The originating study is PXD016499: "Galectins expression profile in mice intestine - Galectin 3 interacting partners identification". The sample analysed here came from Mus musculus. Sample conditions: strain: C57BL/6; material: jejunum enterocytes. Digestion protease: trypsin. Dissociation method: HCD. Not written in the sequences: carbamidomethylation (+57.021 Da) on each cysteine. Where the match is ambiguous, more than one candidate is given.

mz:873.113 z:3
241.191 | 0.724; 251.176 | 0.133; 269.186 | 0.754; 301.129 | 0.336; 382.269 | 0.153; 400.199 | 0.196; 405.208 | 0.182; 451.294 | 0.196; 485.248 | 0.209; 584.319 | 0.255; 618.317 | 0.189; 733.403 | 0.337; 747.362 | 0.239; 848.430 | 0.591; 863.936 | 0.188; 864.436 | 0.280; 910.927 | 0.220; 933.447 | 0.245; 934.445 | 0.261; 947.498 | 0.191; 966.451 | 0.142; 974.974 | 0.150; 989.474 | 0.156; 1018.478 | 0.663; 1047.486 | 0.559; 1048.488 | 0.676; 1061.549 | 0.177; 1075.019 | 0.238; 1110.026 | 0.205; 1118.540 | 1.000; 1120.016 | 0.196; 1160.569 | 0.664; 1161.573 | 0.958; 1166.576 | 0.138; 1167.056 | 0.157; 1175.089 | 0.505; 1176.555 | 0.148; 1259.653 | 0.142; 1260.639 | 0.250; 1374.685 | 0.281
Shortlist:
* (ac)-LLISLSQGNRDESTNVDMSLVQR (medium)
Annotation:
ion	m/z
a2	241.191
b2-H2O	251.176
b2	269.186
b3	382.269
b4-H2O	451.294
y6	733.403
y13++	747.362
y7	848.430
y16++	910.927
b17-NH3++	934.445
y8	947.498
y17-NH3++	966.451
y17++	974.974
y18++	1018.478
y9	1061.549
y19++	1075.019
y20-NH3++	1110.026
y20++	1118.540
y21-NH3++	1166.576
y21++	1175.089